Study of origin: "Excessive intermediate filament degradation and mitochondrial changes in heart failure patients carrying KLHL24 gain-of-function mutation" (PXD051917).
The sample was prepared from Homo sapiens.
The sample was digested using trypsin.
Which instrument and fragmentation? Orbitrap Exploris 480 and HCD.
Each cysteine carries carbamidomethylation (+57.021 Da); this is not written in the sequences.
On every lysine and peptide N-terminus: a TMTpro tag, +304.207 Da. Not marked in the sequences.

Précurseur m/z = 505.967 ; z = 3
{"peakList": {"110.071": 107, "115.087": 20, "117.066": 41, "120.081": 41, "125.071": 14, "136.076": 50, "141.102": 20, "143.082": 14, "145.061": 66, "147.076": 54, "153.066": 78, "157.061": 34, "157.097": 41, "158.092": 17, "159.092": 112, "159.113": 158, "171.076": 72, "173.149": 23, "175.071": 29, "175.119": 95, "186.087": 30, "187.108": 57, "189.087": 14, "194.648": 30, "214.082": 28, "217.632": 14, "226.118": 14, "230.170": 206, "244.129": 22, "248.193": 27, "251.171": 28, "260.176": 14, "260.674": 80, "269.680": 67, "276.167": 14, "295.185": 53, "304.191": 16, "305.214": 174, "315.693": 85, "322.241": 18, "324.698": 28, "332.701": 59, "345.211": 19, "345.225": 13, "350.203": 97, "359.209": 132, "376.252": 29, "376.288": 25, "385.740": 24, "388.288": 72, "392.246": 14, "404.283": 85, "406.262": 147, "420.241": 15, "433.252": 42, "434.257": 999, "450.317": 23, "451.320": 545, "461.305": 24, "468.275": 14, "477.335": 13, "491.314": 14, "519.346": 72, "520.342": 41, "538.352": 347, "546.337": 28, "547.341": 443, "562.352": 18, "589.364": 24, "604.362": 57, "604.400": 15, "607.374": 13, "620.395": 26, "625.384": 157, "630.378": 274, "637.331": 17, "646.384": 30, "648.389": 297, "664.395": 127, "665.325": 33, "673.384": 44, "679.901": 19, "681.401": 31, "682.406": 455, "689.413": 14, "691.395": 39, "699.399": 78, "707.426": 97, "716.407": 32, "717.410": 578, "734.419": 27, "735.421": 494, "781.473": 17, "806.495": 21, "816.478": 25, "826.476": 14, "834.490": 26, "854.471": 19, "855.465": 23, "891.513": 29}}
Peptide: EITSVGSSK 99%
Elemental formula: C53[13C]14H116N12[15N]4O22 | Calculated mass: 1514.8801 Da | Matched intensity: 72% | Bonds covered: 8 of 8 | Source protein: Translation initiation factor eIF2B subunit delta (EIF2B4, Q9UI10) | Protein's organism: Homo sapiens | Residues the ladder does not order: none
Labelled peaks:
m/z 451.320: y1
m/z 538.352: y2
m/z 269.680: y2^2
m/z 625.384: y3
m/z 682.406: y4
m/z 781.473: y5
m/z 434.257: b1
m/z 547.341: b2
m/z 648.389: b3
m/z 735.421: b4
m/z 834.490: b5
m/z 891.513: b6
m/z 520.342: y2-H2O
m/z 260.674: y2-H2O^2
m/z 607.374: y3-H2O
m/z 304.191: y3-H2O^2
m/z 664.395: y4-H2O
m/z 332.701: y4-H2O^2
m/z 630.378: b3-H2O
m/z 717.410: b4-H2O
m/z 816.478: b5-H2O
m/z 406.262: a1
m/z 519.346: a2
m/z 620.395: a3
m/z 707.426: a4
m/z 806.495: a5
m/z 117.066: int GS-CO
m/z 145.061: int GS
m/z 147.076: int SS-CO
m/z 157.061: int SS-H2O
m/z 157.097: int VG
m/z 159.113: int SV-CO
m/z 171.076: int TS-H2O
m/z 175.071: int SS
m/z 187.108: int SV
m/z 189.087: int TS
m/z 226.118: int SVG-H2O
m/z 244.129: int SVG
m/z 305.214: cleaved tag